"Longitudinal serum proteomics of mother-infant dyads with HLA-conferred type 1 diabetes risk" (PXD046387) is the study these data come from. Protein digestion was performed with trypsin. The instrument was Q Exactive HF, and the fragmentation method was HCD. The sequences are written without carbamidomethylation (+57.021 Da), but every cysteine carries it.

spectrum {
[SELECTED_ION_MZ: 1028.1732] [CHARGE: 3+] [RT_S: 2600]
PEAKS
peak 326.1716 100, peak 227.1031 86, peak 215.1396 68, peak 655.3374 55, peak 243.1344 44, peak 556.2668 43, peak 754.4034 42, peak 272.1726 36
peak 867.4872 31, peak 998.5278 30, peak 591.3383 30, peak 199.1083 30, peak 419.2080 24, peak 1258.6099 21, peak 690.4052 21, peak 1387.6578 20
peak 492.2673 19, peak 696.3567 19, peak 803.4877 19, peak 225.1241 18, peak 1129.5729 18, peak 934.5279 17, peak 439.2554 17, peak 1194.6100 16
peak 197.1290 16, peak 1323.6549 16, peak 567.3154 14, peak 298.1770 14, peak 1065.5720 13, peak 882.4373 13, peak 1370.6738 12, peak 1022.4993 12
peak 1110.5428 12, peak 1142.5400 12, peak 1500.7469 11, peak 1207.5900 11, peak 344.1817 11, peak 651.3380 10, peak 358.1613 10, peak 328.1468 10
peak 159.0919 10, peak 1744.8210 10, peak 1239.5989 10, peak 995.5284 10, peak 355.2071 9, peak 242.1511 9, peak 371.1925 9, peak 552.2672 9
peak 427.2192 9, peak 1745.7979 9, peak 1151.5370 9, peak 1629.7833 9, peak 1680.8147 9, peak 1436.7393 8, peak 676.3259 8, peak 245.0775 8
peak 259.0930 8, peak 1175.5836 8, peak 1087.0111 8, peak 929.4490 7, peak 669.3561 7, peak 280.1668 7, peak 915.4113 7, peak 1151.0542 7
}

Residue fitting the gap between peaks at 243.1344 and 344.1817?
Taking the difference yields 101.0473, in agreement with threonine (T), residue mass 101.0477.

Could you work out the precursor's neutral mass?
Neutral mass = 3 × (m/z − 1.00728) = 3081.498 Da.

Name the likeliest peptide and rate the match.
  ELTPEVLQEWLDELEEMMLVVHM(ox)PR (prob. 0.99)

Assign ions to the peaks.
* 159.0919 = W immonium
* 199.1083 = internal TP
* 215.1396 = a2
* 225.1241 = b2-H2O
* 227.1031 = internal PE
* 242.1511 = internal LQ
* 243.1344 = b2
* 245.0775 = internal DE
* 259.0930 = internal EE
* 272.1726 = y2
* 326.1716 = b3-H2O
* 344.1817 = b3
* 355.2071 = y3-CH4SO
* 358.1613 = internal LDE
* 371.1925 = internal LQE
* 419.2080 = y3
* 427.2192 = internal TPEV
* 439.2554 = internal PEVL
* 492.2673 = y4-CH4SO
* 552.2672 = b5-H2O
* 556.2668 = y4
* 567.3154 = internal PEVLQ
* 591.3383 = y5-CH4SO
* 651.3380 = b6-H2O
* 655.3374 = y5
* 669.3561 = b6
* 690.4052 = y6-CH4SO
* 696.3567 = internal PEVLQE
* 754.4034 = y6
* 803.4877 = y7-CH4SO
* 867.4872 = y7
* 929.4490 = y15²⁺
* 934.5279 = y8-CH4SO
* 998.5278 = y8
* 1022.4993 = y16²⁺
* 1065.5720 = y9-CH4SO
* 1087.0111 = y17²⁺
* 1129.5729 = y9
* 1142.5400 = y18-NH3²⁺
* 1151.0542 = y18²⁺
* 1175.5836 = y19-CH4SO²⁺
* 1194.6100 = y10-CH4SO
* 1207.5900 = y19²⁺
* 1258.6099 = y10
* 1323.6549 = b22-H2O²⁺
* 1387.6578 = y11
* 1436.7393 = y12-CH4SO
* 1500.7469 = y12
* 1629.7833 = y13
* 1680.8147 = y14-CH4SO
* 1744.8210 = y14

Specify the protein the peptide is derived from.
Antithrombin-III (SERPINC1, P01008), residues 330 to 354.